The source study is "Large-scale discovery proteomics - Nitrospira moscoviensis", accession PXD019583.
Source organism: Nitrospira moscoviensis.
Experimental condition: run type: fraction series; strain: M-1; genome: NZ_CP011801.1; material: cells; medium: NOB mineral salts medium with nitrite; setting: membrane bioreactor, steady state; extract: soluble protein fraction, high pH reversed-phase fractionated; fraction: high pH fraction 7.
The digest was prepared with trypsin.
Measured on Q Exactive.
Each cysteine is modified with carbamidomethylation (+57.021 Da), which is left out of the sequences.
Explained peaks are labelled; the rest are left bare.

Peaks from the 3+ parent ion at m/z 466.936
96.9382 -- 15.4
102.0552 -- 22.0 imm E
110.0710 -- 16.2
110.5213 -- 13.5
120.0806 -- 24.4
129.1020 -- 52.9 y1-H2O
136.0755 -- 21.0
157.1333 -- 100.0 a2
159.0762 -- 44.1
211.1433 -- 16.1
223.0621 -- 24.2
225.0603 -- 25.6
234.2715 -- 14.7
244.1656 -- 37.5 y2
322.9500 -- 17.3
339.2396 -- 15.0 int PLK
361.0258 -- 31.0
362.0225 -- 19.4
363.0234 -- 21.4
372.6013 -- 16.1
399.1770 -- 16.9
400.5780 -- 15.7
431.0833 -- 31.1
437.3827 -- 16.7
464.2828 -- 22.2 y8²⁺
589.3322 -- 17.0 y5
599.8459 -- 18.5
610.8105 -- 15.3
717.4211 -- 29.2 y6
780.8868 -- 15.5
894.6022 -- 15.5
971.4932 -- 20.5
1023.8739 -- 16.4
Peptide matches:
  ALTGEPLKITMPK: 0.90
Modifications: none
Elemental formula: C63H111N15O18S
Explained intensity: 37%
Bonds covered: 4 of 12
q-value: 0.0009
Precursor neutral mass: 1397.786 Da
Residues whose order the peaks leave open: A1-E5, P6-L7, I9-M11, P12-K13